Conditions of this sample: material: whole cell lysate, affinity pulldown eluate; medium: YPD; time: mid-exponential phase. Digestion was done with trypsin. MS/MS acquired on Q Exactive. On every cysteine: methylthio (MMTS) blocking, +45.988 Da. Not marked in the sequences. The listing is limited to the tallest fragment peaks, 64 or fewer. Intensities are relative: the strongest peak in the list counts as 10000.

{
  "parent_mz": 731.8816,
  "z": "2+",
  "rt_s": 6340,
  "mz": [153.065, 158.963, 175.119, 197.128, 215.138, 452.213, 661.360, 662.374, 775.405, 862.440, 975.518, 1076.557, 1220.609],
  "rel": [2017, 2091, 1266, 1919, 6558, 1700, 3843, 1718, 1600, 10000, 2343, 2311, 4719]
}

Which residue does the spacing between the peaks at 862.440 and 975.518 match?
That is a gap of 113.078, so it matches leucine or isoleucine (L/I) (residue mass 113.084).

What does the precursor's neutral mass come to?
1461.749 Da, which is the difference m/z − 1.00728 multiplied by 2.

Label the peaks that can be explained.
175.119 -> y1 +R, 661.360 -> y5, 775.405 -> y6 +N, 862.440 -> y7 +S, 975.518 -> y8 +I, 1076.557 -> y9 +T, 1220.609 -> y11 +GS, 215.138 -> a2

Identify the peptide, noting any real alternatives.
ELGSTISNPEIFR (confident, 99%)

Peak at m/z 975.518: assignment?
For m/z 975.518, the assignment is y8: the last 8 residues (ISNPEIFR), charge 1+.